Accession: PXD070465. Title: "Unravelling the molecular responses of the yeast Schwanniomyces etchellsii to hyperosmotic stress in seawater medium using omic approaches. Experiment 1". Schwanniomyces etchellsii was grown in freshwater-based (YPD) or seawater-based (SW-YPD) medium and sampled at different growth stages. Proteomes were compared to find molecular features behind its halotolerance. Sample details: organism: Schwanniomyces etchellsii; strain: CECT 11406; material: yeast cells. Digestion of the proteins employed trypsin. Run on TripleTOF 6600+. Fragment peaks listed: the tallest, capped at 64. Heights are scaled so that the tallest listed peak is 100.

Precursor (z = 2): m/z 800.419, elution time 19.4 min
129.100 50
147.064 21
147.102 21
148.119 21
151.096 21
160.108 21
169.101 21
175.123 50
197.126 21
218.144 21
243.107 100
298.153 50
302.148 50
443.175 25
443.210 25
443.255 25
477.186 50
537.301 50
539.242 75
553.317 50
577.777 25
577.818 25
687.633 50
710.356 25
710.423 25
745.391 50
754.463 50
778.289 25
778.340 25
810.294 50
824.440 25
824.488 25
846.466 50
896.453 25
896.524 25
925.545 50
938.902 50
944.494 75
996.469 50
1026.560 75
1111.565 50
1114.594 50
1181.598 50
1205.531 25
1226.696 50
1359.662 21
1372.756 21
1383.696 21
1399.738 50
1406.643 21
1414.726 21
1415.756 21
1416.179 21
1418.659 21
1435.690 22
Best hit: GQGMLSTTASLGALHR (highly likely)
Modifications: none; Molecular formula: C66H114N22O22S; Theoretical neutral mass: 1598.8199 Da; Explained intensity: 16%; Backbone bonds with an ion: 6 of 15; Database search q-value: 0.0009; Residues whose order the peaks leave open: G1-Q2, L5-S6, A9-L11, G12-R16
Labelled peaks: b3 at 243.107, y5 at 553.317, y8 at 824.488, y10 at 1026.560, y12 at 1226.696, y14 at 1414.726